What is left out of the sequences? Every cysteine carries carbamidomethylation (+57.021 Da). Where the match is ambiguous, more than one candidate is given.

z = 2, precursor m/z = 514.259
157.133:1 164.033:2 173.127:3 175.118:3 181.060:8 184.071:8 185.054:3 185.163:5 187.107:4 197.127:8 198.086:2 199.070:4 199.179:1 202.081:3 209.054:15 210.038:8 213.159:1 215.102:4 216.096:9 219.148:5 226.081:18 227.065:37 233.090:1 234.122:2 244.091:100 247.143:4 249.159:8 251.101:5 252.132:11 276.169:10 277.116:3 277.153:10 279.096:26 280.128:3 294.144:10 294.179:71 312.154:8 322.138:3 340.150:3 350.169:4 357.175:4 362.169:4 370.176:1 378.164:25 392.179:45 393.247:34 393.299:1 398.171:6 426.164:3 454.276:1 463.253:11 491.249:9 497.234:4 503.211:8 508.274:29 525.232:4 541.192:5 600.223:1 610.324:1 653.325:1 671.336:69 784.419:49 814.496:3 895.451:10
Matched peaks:
  294.179 y2+
  393.247 y3+
  508.274 y4+
  671.336 y5+
  784.419 y6+
  244.091 b2+
  357.175 b3+
  276.169 y2-H2O+
  277.153 y2-NH3+
  491.249 y4-NH3+
  653.325 y5-H2O+
  895.451 y7-NH3+
  226.081 b2-H2O+
  227.065 b2-NH3+
  340.150 b3-NH3+
  503.211 b4-NH3+
  216.096 a2+
  187.107 DV-CO internal
  215.102 DV internal
  219.148 VF-CO internal
  247.143 VF internal
  251.101 YD-CO internal
  279.096 YD internal
  362.169 DVF internal
  378.164 YDV internal
  392.179 IYD internal
  525.232 YDVF internal
Putative peptide: DQIYDVFK (confident, 99%)
Mods: none
Chemical formula: C48H70N10O15
Theoretical neutral mass: 1026.5022 Da
Bonds covered: 5 of 7
Observed mass: 1026.503 Da
Order not fixed by the main ion series: D1-Q2, F7-K8

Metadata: For digestion, trypsin was used. MS instrument: Q Exactive.